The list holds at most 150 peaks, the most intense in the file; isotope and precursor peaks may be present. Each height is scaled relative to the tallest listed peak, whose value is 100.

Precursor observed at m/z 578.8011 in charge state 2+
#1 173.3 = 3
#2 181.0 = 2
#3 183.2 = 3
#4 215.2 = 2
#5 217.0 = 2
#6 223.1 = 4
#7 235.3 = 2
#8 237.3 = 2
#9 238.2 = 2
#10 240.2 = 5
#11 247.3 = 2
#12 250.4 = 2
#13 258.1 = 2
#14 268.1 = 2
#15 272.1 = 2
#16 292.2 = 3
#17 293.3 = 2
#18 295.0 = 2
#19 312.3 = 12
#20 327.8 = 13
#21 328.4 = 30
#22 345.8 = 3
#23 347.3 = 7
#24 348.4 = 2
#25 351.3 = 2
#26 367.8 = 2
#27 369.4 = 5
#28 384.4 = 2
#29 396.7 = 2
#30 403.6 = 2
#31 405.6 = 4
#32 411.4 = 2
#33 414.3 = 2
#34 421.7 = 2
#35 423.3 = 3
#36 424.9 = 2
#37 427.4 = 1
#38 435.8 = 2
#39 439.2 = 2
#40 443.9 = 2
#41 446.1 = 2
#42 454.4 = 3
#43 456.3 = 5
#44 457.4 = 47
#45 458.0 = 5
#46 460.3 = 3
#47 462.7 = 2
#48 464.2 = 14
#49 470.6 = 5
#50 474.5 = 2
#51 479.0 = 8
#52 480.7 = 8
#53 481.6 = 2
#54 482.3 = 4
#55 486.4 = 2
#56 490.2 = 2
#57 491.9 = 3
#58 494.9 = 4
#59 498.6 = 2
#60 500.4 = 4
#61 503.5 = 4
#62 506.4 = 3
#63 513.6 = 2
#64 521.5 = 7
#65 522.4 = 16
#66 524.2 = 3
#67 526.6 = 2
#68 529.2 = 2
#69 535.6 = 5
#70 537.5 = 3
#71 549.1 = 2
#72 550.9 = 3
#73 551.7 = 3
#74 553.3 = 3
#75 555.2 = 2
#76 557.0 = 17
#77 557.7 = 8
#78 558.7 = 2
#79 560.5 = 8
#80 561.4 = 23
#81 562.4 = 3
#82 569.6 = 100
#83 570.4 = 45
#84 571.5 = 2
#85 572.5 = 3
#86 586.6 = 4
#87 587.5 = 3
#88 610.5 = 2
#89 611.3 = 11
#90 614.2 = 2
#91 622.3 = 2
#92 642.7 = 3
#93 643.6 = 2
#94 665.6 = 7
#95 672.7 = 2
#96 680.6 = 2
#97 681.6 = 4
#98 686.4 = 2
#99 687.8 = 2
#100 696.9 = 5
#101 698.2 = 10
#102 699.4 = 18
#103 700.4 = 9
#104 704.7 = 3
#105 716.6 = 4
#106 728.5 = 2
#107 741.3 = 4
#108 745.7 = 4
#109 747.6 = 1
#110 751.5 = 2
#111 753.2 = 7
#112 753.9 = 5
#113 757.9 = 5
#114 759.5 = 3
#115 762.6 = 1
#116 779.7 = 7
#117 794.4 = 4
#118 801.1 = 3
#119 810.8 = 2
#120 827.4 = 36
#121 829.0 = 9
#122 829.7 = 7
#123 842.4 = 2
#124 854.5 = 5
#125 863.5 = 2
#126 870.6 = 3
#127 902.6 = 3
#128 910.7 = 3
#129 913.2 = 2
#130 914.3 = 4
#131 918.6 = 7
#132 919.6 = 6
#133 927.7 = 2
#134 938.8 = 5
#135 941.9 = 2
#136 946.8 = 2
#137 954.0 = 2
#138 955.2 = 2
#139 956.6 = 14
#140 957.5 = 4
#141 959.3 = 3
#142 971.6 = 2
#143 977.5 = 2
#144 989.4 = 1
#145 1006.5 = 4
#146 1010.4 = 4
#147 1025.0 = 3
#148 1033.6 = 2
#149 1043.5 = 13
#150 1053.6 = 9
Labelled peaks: 328.4 [y2] | 457.4 [y3] | 699.4 [y5] | 827.4 [y6] | 956.6 [y7] | 1043.5 [y8] | 522.4 [y8^2] | 312.3 [b3-H2O] | 569.6 [p-H2O^2] | 957.5 [y7 13C]
Interpretation: LSEQELEFR(+6)
Probability: 99%
Competing matches: nothing close
Mods: a heavy SILAC label on R9 | Calculated monoisotopic mass: 1155.5867 Da | From protein: MICOS complex subunit Mic60 (Immt, Q8CAQ8) | Position in protein: 516-524 | Protein's organism: Mus musculus | Stretches of unproven order: E5-L6, F8-R9

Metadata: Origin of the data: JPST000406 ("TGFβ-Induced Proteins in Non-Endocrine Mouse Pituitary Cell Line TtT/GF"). organism=Mus musculus. The study asks which proteins are induced by TGFβ in the mouse pituitary cell line TtT/GF, which has folliculostellate and pericyte-like properties. SILAC was used: vehicle-treated cells in light medium were mixed with heavy-labelled cells treated with TGFβ or with the TGFβ receptor I inhibitor SB431542, in three experiments, with fractionated samples measured twice. Sample conditions: strain: TtT/GF; material: cultured cells; silac mix: vehicle (light) and SB431542 TGFβ receptor I inhibitor (heavy); fraction: fraction 3. Proteins were subjected to digestion with trypsin. The mass spectrometer was LTQ Orbitrap. Fragment m/z values are accurate only to about 0.5.